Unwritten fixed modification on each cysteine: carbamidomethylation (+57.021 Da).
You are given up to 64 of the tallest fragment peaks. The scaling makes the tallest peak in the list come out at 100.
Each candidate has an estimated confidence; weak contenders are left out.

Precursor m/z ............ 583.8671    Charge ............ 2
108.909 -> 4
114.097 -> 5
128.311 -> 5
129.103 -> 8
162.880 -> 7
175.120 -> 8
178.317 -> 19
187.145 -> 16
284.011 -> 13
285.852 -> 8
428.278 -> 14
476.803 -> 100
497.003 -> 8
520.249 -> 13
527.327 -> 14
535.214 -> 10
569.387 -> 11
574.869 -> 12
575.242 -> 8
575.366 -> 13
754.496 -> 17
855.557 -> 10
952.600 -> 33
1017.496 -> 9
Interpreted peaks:
  175.120 y1
  187.145 a2
  428.278 y8 2+
  476.803 y9 2+
  527.327 y10 2+
  569.387 y5
  574.869 precursor-H2O 2+
  575.366 precursor-NH3 2+
  754.496 y7
  855.557 y8
  952.600 y9
Match: LTPTGKAIPIR (secure, 99%)
Chemical formula: C53H95N15O14; Error: +1.2 ppm; Backbone bonds with an ion: 6 of 10; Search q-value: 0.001; From protein: Acetyl-CoA carboxylase 1 (ACACA, Q13085); Position in protein: 1519-1529; Organism: Homo sapiens; Observed mass: 1165.720 Da; Residues the ladder does not order: G5-K6, A7-I10

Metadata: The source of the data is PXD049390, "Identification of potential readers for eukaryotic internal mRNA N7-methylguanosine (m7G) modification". The specimen is from Homo sapiens. Sample details: strain: HepG2; material: cell lysate; extract: biotinylated RNA probe streptavidin pull-down; fraction: gel band 01. Cleaved with trypsin. The instrument was Orbitrap Fusion Lumos.